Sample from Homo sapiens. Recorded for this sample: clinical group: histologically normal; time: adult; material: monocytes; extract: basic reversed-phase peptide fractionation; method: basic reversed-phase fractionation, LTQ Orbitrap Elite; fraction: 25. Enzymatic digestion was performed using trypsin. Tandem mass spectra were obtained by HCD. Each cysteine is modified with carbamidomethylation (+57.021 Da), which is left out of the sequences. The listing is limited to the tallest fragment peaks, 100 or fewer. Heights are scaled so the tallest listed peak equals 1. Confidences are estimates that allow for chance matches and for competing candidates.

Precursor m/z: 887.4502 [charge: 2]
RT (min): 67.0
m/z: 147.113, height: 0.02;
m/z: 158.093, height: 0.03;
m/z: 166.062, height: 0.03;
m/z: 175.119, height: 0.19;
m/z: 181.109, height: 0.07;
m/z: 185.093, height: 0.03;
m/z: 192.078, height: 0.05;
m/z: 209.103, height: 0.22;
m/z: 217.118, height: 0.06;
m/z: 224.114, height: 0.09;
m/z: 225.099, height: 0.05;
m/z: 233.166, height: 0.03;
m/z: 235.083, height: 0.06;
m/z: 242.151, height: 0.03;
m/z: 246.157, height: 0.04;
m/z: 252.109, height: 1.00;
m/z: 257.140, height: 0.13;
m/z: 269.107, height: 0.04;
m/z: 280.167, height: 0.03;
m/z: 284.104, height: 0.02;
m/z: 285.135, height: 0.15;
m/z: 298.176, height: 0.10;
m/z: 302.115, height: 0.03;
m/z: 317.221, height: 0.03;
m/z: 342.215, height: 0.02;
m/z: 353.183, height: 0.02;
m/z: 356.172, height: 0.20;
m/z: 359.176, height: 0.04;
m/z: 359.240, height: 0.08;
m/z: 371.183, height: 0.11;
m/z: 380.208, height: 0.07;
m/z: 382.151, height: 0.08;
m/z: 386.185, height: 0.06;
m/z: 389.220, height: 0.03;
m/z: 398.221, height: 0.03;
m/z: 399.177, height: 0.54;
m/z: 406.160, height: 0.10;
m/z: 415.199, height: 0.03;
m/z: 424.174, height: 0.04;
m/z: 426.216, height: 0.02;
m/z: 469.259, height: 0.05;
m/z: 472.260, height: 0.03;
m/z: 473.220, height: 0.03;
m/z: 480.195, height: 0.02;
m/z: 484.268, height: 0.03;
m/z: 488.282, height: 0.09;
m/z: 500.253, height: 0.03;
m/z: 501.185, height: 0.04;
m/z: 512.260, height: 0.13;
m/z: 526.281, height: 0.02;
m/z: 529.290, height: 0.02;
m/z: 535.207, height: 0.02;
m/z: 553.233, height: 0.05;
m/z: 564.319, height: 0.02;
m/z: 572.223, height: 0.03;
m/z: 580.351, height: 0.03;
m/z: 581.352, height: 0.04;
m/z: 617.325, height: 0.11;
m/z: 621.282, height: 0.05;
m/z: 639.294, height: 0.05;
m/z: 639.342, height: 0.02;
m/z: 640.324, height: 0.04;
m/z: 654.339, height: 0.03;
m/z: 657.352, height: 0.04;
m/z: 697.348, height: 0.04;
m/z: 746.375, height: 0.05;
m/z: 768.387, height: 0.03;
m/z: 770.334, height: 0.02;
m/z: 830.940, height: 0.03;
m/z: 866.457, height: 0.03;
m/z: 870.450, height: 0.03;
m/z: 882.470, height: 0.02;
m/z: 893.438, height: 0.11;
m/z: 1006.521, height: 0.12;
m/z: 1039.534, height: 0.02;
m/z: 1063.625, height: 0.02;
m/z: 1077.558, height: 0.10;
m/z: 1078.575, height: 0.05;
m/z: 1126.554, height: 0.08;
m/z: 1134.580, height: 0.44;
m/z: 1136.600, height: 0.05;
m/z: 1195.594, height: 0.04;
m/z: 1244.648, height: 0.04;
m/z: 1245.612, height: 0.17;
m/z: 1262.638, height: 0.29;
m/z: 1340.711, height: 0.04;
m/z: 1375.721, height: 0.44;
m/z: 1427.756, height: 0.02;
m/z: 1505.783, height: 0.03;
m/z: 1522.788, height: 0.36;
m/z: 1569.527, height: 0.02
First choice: [Carbamyl]-AHFLQGALFEEELAR (99%)
Modified residues: carbamylation on the N-terminus
Chemical formula: C80H120N22O24
Calculated mass: 1772.8846 Da
Share of listed intensity explained: 66%
Protein's organism: Homo sapiens
Neutral mass: 1772.886 Da
Explained peaks: 158.09 y1-NH3+ | 175.12 y1+ | 224.11 a2+ | 242.15 internal-LQ | 246.16 y2+ | 252.11 b2+ | 257.14 internal-HF-CO | 285.14 internal-HF | 342.22 y3-NH3+ | 359.24 y3+ | 371.18 a3+ | 389.22 internal-FLQ | 398.22 internal-HFL | 399.18 b3+ | 406.16 internal-FEE | 484.27 a4+ | 488.28 y4+ | 512.26 b4+ | 526.28 internal-HFLQ | 535.21 internal-FEEE | 617.33 y5+ | 640.32 b5+ | 697.35 b6+ | 746.38 y6+ | 893.44 y7+ | 1006.52 y8+ | 1077.56 y9+ | 1134.58 y10+ | 1245.61 y11-NH3+ | 1262.64 y11+ | 1375.72 y12+ | 1522.79 y13+